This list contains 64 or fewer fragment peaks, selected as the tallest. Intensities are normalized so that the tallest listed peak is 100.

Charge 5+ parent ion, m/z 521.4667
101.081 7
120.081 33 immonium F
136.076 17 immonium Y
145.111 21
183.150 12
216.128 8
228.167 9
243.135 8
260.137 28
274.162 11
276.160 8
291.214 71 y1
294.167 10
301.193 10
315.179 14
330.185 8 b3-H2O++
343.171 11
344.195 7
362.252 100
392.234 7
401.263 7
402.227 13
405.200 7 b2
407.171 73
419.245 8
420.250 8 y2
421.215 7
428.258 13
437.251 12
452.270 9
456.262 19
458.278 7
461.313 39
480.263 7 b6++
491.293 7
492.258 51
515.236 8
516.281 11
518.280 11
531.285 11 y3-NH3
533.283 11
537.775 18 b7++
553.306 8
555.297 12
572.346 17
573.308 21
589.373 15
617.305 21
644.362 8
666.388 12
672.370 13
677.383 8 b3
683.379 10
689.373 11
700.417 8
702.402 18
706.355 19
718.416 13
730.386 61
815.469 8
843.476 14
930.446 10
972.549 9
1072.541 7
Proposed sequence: [iTRAQ4plex]-EMK[iTRAQ4plex]PGQDFFPLTVNYQEK[iTRAQ4plex] [high, 90%]
Mods: an iTRAQ 4-plex tag on the N-terminus, an iTRAQ 4-plex tag on K3 and an iTRAQ 4-plex tag on K18; Molecular formula: C111[13C]9H183N26[15N]3O33S; Precursor error: -19.0 ppm; Intensity explained: 17%; Protein match: Polyribonucleotide nucleotidyltransferase (pnp, B5EMD4); Location: 48-65; Residues the ladder does not order: E1-M2, P4-Q6, F8-Q16

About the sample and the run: The sample originates from Acidithiobacillus ferrooxidans ATCC 53993. enzyme=trypsin. The peptides were measured on TripleTOF 5600.